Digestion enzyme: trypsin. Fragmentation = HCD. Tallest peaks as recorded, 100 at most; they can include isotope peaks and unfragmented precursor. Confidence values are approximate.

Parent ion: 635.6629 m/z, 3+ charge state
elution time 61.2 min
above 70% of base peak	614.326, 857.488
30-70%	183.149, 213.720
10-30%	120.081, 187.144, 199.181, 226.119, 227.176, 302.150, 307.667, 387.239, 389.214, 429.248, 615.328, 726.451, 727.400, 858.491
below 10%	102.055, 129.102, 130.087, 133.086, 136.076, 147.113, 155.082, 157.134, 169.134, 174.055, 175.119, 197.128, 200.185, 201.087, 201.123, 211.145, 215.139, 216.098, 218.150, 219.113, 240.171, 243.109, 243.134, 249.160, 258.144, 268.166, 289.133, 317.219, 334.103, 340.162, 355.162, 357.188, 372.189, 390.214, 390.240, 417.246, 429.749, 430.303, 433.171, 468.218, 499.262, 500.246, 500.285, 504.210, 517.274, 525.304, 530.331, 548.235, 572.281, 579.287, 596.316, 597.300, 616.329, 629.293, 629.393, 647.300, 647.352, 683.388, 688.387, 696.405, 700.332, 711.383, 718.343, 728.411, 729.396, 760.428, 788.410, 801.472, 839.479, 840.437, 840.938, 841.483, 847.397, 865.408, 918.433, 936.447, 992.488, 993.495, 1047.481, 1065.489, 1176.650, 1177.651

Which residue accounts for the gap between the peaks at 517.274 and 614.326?
They sit 97.052 apart, and that matches proline (P) (residue mass 97.053).

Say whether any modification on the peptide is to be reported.
Yes; dioxidation on W4.

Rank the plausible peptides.
TIDW[Dioxidation]VAFAEIIPQNQK [strong]

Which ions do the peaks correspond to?
  102.055 imm. E
  120.081 imm. F
  129.102 y1-H2O
  130.087 y1-NH3
  147.113 y1
  187.144 a2
  197.128 b2-H2O
  215.139 b2
  258.144 y2-NH3
  307.667 y5^2
  340.162 internal PQN
  372.189 y3-NH3
  389.214 y3
  390.214 y3 isotope
  433.171 internal DW[Dioxidation]V
  468.218 internal PQNQ
  499.262 y4-H2O
  500.246 y4-NH3
  504.210 internal DW[Dioxidation]VA
  517.274 y4
  548.235 b4
  597.300 y5-NH3
  614.326 y5
  615.328 y5 isotope
  616.329 y5 2nd isotope
  629.293 b5-H2O
  647.300 b5
  700.332 b6-H2O
  718.343 b6
  788.410 y13^2
  847.397 b7-H2O
  865.408 b7
  918.433 b8-H2O
  936.447 b8
  1047.481 b9-H2O
  1065.489 b9